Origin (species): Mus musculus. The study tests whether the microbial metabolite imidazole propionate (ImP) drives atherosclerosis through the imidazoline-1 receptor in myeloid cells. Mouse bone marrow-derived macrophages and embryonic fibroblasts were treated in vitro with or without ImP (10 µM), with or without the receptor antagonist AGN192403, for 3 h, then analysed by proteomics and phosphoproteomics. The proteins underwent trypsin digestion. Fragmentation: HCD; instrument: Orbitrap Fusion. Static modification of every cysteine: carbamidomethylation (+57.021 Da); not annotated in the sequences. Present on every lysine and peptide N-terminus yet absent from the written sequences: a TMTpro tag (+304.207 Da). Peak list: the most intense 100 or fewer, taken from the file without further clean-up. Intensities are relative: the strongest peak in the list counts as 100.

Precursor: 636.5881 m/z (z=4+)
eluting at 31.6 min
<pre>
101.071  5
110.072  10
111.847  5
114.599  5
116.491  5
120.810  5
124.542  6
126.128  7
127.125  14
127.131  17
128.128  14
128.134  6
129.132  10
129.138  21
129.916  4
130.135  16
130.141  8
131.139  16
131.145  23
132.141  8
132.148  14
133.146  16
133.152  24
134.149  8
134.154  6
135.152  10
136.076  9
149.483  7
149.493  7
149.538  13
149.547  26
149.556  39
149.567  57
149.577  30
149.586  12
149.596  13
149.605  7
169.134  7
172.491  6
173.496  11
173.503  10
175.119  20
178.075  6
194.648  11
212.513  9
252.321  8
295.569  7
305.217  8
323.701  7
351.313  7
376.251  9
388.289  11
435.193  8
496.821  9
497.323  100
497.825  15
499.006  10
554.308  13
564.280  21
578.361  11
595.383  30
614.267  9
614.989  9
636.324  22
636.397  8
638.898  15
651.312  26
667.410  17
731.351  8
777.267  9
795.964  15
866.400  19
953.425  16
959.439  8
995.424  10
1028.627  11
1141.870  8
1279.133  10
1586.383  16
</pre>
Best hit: AQGKPVSGQESSQSPYER
Probability: 0.99
Alternative assignments: none in contention
Modifications: only the fixed ones | Chemical formula: C96[13C]14H177N27[15N]4O37 | Calculated monoisotopic mass: 2542.3273 Da | Share of listed intensity explained: 51% | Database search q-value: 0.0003 | Protein match: Protein transport protein Sec31A (Sec31a, Q3UPL0) | Location: 788-805 | Protein's organism: Mus musculus | Order not fixed by the main ion series: Q2-K4, P5-V6, Q9-E10, S12-Q13, P15-E17
Peaks accounted for: Imm-Q = 101.071, tag reporter = 126.128, tag reporter = 127.125, tag reporter = 127.131, tag reporter = 128.128, tag reporter = 128.134, tag reporter = 129.132, tag reporter = 129.138, tag reporter = 130.135, tag reporter = 130.141, tag reporter = 131.139, tag reporter = 131.145, tag reporter = 132.141, tag reporter = 132.148, tag reporter = 133.146, tag reporter = 133.152, tag reporter = 134.149, tag reporter = 134.154, tag reporter = 135.152, Imm-Y = 136.076, y1+ = 175.119, cleaved tag = 305.217, b1+ = 376.251, b4++ = 497.323, b4++ M+1 = 497.825, y4+ = 564.280, b6++ = 595.383, b7++ = 638.898, y5+ = 651.312, b8++ = 667.410, b10++ = 795.964, y7+ = 866.400, y8+ = 953.425